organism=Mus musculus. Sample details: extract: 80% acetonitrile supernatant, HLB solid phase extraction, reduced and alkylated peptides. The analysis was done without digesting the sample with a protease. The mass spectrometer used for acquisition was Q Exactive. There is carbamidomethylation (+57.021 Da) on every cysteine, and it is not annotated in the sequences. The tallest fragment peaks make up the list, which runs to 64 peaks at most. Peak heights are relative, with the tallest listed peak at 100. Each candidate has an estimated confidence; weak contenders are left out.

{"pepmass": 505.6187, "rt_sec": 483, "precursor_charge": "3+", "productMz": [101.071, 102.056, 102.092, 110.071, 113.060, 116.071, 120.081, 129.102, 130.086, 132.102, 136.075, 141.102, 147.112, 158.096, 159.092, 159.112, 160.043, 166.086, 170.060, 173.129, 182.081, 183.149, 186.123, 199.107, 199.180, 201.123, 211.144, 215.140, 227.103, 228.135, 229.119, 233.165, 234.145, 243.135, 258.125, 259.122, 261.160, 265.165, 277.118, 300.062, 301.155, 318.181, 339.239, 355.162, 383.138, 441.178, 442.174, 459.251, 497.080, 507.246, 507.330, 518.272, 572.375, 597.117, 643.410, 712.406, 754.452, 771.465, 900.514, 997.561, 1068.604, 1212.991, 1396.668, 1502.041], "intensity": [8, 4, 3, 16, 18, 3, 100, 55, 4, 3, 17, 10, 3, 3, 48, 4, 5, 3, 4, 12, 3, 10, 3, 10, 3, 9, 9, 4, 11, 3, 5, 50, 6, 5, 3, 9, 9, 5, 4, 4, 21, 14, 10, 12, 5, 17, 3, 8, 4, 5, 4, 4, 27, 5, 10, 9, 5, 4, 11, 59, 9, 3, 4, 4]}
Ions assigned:
| m/z | ion |
|---|---|
| 101.071 | imm(Q) |
| 102.056 | imm(E) |
| 120.081 | imm(F) |
| 129.102 | y1-H2O |
| 130.086 | y1-NH3 |
| 147.112 | y1 |
| 159.092 | imm(W) |
| 183.149 | int. PL-CO |
| 199.107 | int. PE-CO |
| 211.144 | int. PL |
| 227.103 | int. PE |
| 233.165 | a2 |
| 234.145 | y2 |
| 258.125 | int. WA |
| 261.160 | b2 |
| 339.239 | int. PLK |
| 355.162 | int. PEQ |
| 518.272 | b4 |
| 572.375 | y5 |
| 643.410 | y6 |
| 754.452 | y7-NH3 |
| 771.465 | y7 |
| 900.514 | y8 |
| 997.561 | y9 |
| 1068.604 | y10 |
Peptide: FLWAPEQAPLKSK
Probability: 0.99
Mods: none
Calculated mass: 1513.8293 Da
Error: +3.3 ppm
Organism: Mus musculus
Observed mass: 1513.834 Da
Stretches of unproven order: F1-L2, P9-K11